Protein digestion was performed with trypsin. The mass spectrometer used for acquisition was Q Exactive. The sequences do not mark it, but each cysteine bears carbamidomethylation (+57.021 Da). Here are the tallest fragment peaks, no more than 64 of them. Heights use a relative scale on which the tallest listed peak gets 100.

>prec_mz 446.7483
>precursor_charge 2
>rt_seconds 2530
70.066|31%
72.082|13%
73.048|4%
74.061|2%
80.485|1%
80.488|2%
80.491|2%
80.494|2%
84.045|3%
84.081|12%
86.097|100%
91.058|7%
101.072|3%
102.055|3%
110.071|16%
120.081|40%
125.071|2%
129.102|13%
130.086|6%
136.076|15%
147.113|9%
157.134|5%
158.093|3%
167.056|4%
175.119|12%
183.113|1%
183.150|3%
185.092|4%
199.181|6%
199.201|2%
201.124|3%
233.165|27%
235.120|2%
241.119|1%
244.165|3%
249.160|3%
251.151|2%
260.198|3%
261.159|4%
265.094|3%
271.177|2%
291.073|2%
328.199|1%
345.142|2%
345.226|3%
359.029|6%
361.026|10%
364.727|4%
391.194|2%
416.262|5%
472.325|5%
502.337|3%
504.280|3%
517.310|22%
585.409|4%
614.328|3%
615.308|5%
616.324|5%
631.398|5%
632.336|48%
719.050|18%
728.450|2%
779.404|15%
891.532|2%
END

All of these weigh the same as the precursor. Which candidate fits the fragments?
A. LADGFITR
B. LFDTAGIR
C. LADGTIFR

LFDTAGIR, option B. Counting the matched b and y ions gives 2 for A, 7 for B and 2 for C.

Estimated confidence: fairly confident
Other candidates: LFDTAGLR (doubtful); IFDTAGLR (doubtful)
Labelled peaks (top candidate):
m/z 74.061: Imm-T
m/z 86.097: Imm-L/I
m/z 120.081: Imm-F
m/z 158.093: y1-NH3
m/z 175.119: y1
m/z 233.165: a2
m/z 261.159: b2
m/z 271.177: y2-NH3
m/z 328.199: y3-NH3
m/z 345.142: int(DTAG)
m/z 345.226: y3
m/z 416.262: y4
m/z 517.310: y5
m/z 614.328: y6-H2O
m/z 615.308: y6-NH3
m/z 632.336: y6
m/z 779.404: y7